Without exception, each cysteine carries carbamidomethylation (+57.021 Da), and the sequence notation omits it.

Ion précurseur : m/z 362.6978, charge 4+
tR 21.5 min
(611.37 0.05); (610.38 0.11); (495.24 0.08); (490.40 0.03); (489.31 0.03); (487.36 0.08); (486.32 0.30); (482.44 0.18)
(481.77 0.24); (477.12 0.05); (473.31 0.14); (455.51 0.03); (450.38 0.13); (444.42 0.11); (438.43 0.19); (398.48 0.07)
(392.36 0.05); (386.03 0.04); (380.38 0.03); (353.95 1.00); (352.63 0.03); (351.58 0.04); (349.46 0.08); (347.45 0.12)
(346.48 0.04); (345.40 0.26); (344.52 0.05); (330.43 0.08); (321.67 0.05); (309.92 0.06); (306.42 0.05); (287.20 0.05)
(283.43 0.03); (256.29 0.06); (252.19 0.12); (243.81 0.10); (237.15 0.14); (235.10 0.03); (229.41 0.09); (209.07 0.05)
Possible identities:
1) VRTESSEALKAEK, confident
Precursor mass error: -3.9 ppm | Share of listed intensity explained: 24% | Taxon: Mus musculus | Neutral mass: 1446.762 Da
Fragment annotation: 243.81 b4(2+) | 256.29 b2 | 330.43 y6(2+) | 347.45 y3 | 438.43 y8(2+) | 481.77 y9(2+) | 486.32 b4

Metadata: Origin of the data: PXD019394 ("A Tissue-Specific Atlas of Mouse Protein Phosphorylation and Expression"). The sample under study is from Mus musculus. The sample: run type: fraction series; material: brain; extract: whole proteome, in-gel tryptic digest; fraction: 1. enzyme=trypsin. MS instrument: LTQ Orbitrap | fragmentation: CID. Fragment m/z values are accurate only to about 0.5.